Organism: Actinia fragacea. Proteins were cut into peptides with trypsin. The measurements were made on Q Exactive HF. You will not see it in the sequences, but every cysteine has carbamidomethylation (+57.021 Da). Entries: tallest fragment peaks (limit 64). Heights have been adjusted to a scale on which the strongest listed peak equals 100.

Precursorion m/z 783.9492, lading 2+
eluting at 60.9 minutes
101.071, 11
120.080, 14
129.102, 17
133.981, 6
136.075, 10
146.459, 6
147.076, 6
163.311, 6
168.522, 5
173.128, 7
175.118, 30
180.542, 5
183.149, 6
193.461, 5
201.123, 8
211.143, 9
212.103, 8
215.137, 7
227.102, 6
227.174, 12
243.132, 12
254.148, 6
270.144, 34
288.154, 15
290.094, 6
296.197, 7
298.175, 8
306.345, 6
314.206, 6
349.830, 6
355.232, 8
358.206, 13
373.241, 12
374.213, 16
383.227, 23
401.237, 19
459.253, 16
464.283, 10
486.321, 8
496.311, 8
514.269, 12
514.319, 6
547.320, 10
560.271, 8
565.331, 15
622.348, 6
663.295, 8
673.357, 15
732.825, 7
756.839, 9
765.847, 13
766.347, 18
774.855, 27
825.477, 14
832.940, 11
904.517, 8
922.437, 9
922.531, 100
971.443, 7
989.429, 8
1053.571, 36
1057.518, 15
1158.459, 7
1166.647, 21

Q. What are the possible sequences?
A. LSSLLMPGPVLTPNK, near certain, 99%

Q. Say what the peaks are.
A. 129.102 = y(1)-H2O, 173.128 = a(2), 201.123 = b(2), 212.103 = internal PN, 215.137 = internal LT, 227.174 = internal LL, 254.148 = internal GPV, 270.144 = b(3)-H2O, 288.154 = b(3), 296.197 = internal SLL-H2O, 314.206 = internal SLL, 358.206 = y(3), 373.241 = a(4), 383.227 = b(4)-H2O, 401.237 = b(4), 459.253 = y(4), 464.283 = internal PGPVL, 496.311 = b(5)-H2O, 514.319 = b(5), 565.331 = internal PGPVLT, 622.348 = internal PVLTPN, 825.477 = y(8), 904.517 = y(9)-H2O, 922.531 = y(9), 1053.571 = y(10), 1166.647 = y(11)

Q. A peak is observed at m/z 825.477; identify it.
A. m/z 825.477 is assigned as y(8), that is, the last 8 residues (GPVLTPNK), charge 1+.